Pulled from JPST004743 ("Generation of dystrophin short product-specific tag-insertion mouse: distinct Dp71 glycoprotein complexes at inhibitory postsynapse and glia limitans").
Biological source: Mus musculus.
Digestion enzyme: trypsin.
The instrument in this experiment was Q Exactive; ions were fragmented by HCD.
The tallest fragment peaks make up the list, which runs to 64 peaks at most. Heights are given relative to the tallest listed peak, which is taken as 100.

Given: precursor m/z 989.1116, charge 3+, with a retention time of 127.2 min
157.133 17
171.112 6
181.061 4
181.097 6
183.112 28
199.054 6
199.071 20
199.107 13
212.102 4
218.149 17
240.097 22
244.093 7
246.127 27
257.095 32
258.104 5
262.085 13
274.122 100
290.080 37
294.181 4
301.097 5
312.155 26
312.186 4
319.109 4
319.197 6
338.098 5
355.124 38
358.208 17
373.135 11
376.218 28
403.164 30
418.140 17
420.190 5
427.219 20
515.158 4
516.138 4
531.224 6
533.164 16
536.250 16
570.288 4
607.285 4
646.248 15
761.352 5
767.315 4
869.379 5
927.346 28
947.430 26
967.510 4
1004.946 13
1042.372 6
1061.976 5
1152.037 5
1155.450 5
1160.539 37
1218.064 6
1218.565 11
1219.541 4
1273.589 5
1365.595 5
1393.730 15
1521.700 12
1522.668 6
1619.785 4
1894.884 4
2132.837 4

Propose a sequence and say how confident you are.
LC(cam)EQDPTLDGVTDRPILDC(cam)C(cam)AC(cam)GTAK 99%

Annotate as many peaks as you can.
171.112	internal PT-28
181.097	internal PT-18
199.107	internal PT
218.149	y2
244.093	internal QD
246.127	a2
262.085	internal C(cam)E-28
274.122	b2
290.080	internal C(cam)E
301.097	internal C(cam)GT-18
319.109	internal C(cam)GT
319.197	y3
355.124	internal EQD-18
358.208	y4-18
373.135	internal EQD
376.218	y4
403.164	b3
418.140	internal C(cam)EQ
427.219	internal DPTL
531.224	b4
533.164	internal C(cam)EQD
536.250	y5
607.285	y6
646.248	b5
761.352	y13^2+
767.315	y7
927.346	y8
947.430	y17^2+
1004.946	y18^2+
1042.372	y9
1155.450	y10
1160.539	y21^2+
1365.595	y12
1521.700	y13

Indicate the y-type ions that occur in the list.
y2, y3, y4, y5, y6, y7, y8, y9, y10, y12, y13, y17, y18 and y21.

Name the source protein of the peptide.
Spondin-1 (Spon1, Q8VCC9), residues 181 to 206.

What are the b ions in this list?
b2, b3, b4 and b5.